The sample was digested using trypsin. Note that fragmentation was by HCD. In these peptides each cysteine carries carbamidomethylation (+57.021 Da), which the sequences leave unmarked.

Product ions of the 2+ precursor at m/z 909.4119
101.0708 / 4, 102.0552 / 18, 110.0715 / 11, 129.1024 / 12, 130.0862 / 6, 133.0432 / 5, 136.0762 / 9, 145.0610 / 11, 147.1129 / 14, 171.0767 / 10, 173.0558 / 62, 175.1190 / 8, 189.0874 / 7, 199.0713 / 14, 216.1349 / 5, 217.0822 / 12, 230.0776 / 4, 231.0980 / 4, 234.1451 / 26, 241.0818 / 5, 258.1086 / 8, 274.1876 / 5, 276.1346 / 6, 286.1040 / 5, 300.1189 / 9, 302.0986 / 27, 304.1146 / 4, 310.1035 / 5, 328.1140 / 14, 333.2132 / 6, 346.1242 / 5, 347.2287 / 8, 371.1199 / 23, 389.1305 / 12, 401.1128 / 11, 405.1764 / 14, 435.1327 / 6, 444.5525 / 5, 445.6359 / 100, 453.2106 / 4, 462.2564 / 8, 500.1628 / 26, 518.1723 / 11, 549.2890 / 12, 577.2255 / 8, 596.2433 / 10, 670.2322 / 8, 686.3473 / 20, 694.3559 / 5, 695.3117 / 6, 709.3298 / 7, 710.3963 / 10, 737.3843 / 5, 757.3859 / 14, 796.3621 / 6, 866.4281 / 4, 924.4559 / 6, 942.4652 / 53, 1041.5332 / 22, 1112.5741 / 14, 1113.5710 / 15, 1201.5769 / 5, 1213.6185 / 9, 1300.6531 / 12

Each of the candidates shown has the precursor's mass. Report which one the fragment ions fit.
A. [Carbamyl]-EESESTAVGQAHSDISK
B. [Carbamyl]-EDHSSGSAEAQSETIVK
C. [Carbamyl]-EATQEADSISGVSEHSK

[Carbamyl]-EESESTAVGQAHSDISK, labeled A. Count of matched b and y ions: 16 for A, 2 for B and 4 for C.

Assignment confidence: confident
Peak annotations: 147.1129 [y1 +K]; 234.1451 [y2 +S]; 347.2287 [y3 +I]; 462.2564 [y4 +D]; 549.2890 [y5 +S]; 686.3473 [y6 +H]; 757.3859 [y7 +A]; 942.4652 [y9 +GQ]; 1041.5332 [y10 +V]; 1112.5741 [y11 +A]; 1213.6185 [y12 +T]; 1300.6531 [y13 +S]; 173.0558 [b1 +[Carbamyl]-E]; 302.0986 [b2 +E]; 389.1305 [b3 +S]; 518.1723 [b4 +E]; 129.1024 [y1-18]; 130.0862 [y1-17]; 216.1349 [y2-18]; 924.4559 [y9-18]; 371.1199 [b3-18]; 500.1628 [b4-18]; 145.0610 [a1]; 171.0767 [int(ST-18)]; 189.0874 [int(ST)]; 199.0713 [int(ES-18)]; 217.0822 [int(ES)]; 286.1040 [int(SES-18)]; 304.1146 [int(SES)]; 328.1140 [int(ESE-18)]; 346.1242 [int(ESE)]; 453.2106 [int(HSDI)]; 101.0708 [imm(Q)]; 102.0552 [imm(E)]; 110.0715 [imm(H)]; 1113.5710 [y11 isotope]